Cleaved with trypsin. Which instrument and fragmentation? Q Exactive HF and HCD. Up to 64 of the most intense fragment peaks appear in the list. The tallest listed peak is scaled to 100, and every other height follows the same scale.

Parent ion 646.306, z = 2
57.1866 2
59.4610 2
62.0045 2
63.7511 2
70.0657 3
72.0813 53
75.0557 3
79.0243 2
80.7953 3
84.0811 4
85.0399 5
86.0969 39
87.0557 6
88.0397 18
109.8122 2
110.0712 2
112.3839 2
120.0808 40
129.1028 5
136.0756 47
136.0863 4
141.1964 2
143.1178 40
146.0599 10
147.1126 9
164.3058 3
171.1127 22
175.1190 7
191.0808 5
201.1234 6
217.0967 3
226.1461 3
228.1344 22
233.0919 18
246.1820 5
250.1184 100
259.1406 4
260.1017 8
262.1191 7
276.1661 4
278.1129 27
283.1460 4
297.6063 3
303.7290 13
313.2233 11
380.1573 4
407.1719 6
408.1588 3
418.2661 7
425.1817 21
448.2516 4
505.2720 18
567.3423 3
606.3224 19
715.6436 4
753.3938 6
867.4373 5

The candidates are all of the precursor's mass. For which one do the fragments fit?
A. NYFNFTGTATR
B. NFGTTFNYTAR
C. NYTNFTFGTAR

NYFNFTGTATR, listed as A. Matched b and y ions by option: 9 for A, 2 for B and 2 for C.

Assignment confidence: 99%
Fragment assignments:
a2: 250.1184
imm Y: 136.0756
imm F: 120.0808
b2: 278.1129
b3: 425.1817
y6: 606.3224
y5: 505.2720
b2-H2O: 260.1017
y1: 175.1190
internal FN: 262.1191
a1: 87.0557
y7: 753.3938
b3-H2O: 407.1719
y8: 867.4373
y2: 276.1661
y2-NH3: 259.1406
y4: 448.2516
b3-NH3: 408.1588